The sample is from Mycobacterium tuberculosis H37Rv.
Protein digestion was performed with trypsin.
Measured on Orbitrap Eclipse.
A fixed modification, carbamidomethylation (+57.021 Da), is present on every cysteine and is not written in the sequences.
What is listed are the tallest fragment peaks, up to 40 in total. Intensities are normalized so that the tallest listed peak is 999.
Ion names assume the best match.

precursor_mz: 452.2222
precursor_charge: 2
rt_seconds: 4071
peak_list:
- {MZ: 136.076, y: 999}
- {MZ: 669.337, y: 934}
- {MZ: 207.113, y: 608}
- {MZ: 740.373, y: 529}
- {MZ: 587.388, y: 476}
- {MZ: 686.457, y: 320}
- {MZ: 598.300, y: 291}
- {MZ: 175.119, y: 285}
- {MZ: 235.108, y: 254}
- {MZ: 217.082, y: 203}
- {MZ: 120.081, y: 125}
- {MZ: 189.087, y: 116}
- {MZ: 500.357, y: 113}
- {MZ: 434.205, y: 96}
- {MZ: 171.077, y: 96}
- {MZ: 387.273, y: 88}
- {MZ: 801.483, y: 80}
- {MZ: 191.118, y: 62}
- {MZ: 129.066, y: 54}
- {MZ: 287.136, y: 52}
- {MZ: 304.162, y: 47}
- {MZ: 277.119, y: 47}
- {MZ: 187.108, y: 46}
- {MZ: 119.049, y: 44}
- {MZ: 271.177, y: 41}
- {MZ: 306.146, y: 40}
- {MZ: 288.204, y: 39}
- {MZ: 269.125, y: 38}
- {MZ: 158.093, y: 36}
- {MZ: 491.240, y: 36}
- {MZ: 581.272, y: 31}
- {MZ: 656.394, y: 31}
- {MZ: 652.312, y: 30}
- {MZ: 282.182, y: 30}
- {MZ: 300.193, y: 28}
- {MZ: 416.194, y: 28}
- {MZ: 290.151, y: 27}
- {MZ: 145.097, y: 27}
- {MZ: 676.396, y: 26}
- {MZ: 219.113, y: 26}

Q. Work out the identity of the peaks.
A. 175.119 [y1 +R]; 304.162 [y2 +E]; 598.300 [y4 +FF]; 669.337 [y5 +A]; 740.373 [y6 +A]; 235.108 [b2 +YA]; 306.146 [b3 +A]; 158.093 [y1-NH3]; 287.136 [y2-NH3]; 434.205 [y3-NH3]; 581.272 [y4-NH3]; 652.312 [y5-NH3]; 207.113 [a2]; 191.118 [int. AF-CO]; 219.113 [int. AF]; 277.119 [int. FE]; 290.151 [int. AAF]; 120.081 [Imm-F]; 136.076 [Imm-Y]

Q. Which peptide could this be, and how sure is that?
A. YAAFFER
Estimated confidence: 0.99
Looks chimeric with: TDVSLVLR/2 at m/z 451.77, with 217.082 [b2]; 288.204 [y2]; 387.273 [y3]; 500.357 [y4]; 587.388 [y5]; 686.457 [y6]; 801.483 [y7]